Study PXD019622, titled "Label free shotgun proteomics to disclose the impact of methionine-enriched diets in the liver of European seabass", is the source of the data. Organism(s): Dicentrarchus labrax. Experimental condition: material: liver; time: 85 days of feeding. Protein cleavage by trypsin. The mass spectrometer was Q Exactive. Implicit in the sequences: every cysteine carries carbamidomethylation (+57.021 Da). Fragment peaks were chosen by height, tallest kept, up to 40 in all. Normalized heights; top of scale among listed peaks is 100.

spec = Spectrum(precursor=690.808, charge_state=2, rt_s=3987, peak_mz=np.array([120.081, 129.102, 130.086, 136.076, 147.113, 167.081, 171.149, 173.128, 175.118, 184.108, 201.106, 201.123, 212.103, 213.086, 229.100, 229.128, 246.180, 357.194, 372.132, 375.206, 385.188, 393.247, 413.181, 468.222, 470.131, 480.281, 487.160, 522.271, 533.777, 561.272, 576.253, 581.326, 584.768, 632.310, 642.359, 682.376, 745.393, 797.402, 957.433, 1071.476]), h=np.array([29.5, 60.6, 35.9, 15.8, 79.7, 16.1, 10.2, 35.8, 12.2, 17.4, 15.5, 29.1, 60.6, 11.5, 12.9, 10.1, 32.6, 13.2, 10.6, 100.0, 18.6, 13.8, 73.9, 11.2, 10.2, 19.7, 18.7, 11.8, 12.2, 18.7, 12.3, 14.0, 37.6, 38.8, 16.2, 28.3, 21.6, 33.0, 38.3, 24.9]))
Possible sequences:
  [-17.0265]-QTPNCDTTSFVK - 0.99
Molecular formula: C58H89N15O22S
Matched intensity: 46%
Bonds covered: 10 of 11
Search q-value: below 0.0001
Protein: Complement component c3-1 (C3, F8R8R0)
Observed mass: 1379.601 Da
Fragment assignments: [(120.081, "immonium F"), (129.102, "y1-H2O+"), (130.086, "y1-NH3+"), (147.113, "y1+"), (213.086, "b2+"), (246.180, "y2+"), (372.132, "int. PNC"), (393.247, "y3+"), (480.281, "y4+"), (487.160, "int. PNCD"), (576.253, "y10-NH3++"), (581.326, "y5+"), (584.768, "y10++"), (682.376, "y6+"), (797.402, "y7+"), (957.433, "y8+"), (1071.476, "y9+")]
Probable second peptide in the scan: KVWLDPNETNEIANANSR (3+, m/z 691.01): y1+ 175.118, y5+ 561.272, y6+ 632.310, b5+ 642.359, y7+ 745.393